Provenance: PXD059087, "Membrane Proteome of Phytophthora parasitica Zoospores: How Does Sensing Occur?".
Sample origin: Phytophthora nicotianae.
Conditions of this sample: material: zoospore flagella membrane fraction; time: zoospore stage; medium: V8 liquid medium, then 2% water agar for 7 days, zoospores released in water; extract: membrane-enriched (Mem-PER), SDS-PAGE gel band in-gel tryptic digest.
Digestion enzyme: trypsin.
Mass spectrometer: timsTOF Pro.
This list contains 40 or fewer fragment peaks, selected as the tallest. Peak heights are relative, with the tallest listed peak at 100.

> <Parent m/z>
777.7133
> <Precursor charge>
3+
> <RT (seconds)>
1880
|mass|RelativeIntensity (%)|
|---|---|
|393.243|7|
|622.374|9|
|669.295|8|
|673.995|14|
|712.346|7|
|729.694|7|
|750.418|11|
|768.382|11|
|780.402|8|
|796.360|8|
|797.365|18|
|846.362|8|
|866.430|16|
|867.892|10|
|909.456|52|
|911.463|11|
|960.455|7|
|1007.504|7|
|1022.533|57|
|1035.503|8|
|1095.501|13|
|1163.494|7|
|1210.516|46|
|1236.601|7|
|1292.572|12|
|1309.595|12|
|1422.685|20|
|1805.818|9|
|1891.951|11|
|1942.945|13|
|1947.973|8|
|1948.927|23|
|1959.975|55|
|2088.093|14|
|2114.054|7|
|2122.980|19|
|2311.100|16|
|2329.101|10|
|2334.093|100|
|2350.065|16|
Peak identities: 866.430: y(8); 1095.501: y(10) +ND; 1210.516: y(11) +D; 1309.595: y(12) +V; 1422.685: y(13) +L; 768.382: y(14)^2 +L; 1959.975: y(18); 796.360: b(7); 909.456: b(8) +L; 1022.533: b(9) +L; 1292.572: y(12)-NH3; 1942.945: y(18)-NH3; 1035.503: y(19)-H2O^2
First choice: DQQPQAQLLVDNDDEGATFVK
Estimated confidence: probable, 90%
Other candidates: none in contention
Mods: none
Chemical formula: C99H155N27O38
Intensity explained: 46%
Cleavages seen: 7 of 20
Precursor neutral mass: 2330.118 Da
Order taken from the database: D1-Q3, P4-Q7, N12-D13, D14-K21